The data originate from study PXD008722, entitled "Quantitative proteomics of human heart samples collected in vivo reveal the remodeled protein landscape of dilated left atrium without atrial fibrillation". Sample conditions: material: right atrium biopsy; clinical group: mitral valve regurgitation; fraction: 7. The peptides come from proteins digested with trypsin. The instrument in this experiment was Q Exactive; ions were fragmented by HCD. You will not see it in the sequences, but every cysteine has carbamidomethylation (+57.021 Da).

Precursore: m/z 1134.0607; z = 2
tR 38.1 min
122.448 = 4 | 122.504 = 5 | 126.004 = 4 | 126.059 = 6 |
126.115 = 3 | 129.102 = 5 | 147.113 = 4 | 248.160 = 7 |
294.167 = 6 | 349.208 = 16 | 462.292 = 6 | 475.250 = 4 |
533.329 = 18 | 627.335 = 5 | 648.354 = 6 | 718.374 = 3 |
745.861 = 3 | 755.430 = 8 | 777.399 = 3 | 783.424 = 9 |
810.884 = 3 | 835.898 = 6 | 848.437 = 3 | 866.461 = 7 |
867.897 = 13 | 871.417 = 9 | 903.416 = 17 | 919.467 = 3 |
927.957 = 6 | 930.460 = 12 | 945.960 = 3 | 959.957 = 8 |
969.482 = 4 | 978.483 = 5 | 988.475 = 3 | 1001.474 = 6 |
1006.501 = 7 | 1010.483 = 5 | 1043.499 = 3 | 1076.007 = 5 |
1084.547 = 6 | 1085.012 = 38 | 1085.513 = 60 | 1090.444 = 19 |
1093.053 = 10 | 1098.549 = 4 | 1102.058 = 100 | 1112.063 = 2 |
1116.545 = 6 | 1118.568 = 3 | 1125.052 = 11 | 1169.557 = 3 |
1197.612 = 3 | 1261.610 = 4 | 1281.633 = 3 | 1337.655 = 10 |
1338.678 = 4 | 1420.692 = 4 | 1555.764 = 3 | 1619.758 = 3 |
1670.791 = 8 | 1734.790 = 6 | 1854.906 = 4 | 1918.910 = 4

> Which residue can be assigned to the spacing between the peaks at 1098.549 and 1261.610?
The match is tyrosine (Y): gap 163.061, residue mass 163.063.

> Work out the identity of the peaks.
147.11 -> y1, 248.16 -> y2, 349.21 -> y3, 462.29 -> y4, 533.33 -> y5, 648.35 -> y6, 777.40 -> y7, 848.44 -> y8, 919.47 -> y9, 1006.50 -> y10, 1169.56 -> y11, 1337.66 -> y13, 294.17 -> b2, 627.34 -> b5, 783.42 -> b7, 930.46 -> b8, 1098.55 -> b10, 1261.61 -> b11, 745.86 -> b14++, 1619.76 -> b15, 1734.79 -> b16, 867.90 -> b16++, 903.42 -> b17++, 1918.91 -> b18, 959.96 -> b18++, 1010.48 -> b19++, 129.10 -> y1-H2O, 1420.69 -> y14-CH4SO, 866.46 -> b8-CH4SO, 1197.61 -> b11-CH4SO, 1555.76 -> b15-CH4SO, 1670.79 -> b16-CH4SO, 1854.91 -> b18-CH4SO, 1001.47 -> b19-H2O++, 755.43 -> a7, 1102.06 -> precursor-CH4SO++, 1125.05 -> precursor-H2O++

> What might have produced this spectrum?
HRGYLGVM(+15.99)PAYSAAEDALTTK (firm)

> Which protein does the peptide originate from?
Ketimine reductase mu-crystallin (CRYM, Q14894), residues 55 to 75.

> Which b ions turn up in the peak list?
b2, b5, b7, b8, b10, b11, b14, b15, b16, b17, b18 and b19.

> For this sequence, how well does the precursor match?
theoretical_mz=1134.0599; error=+0.7 ppm.

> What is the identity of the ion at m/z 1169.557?
The peak at m/z 1169.557 is y11: the last 11 residues (YSAAEDALTTK), charge 1+.